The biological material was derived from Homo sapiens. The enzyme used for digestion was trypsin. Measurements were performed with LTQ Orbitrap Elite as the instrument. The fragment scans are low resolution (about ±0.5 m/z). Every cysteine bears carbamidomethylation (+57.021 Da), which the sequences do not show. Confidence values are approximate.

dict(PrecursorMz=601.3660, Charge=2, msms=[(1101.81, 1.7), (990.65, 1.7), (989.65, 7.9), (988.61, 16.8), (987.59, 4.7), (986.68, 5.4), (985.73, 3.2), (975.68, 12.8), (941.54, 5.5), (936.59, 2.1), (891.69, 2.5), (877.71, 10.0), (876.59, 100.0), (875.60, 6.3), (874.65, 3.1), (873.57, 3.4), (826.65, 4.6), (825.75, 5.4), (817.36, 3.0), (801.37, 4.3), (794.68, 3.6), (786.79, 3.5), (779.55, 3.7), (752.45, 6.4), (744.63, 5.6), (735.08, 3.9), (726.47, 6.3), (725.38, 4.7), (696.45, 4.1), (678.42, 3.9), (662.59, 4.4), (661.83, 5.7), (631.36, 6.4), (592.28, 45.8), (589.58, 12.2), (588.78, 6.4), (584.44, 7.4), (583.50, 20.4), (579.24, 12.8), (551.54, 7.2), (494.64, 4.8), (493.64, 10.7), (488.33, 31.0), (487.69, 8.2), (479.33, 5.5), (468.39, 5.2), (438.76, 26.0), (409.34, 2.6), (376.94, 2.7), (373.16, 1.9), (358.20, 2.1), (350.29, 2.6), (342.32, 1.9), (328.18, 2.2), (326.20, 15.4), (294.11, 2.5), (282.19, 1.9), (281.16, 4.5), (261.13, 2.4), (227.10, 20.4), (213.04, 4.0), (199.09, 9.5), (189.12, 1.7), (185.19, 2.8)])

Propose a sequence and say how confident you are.
  LLVPDIQEIR[Label:13C(6)] 0.98

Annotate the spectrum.
199.09 = a(2) | 227.10 = b(2) | 294.11 = y(2) | 326.20 = b(3) | 438.76 = y(7)²⁺ | 488.33 = y(8)²⁺ | 551.54 = y(4) | 592.28 = prec-H2O²⁺ | 876.59 = y(7) | 877.71 = y(7)+i | 891.69 = b(8)-NH3 | 975.68 = y(8)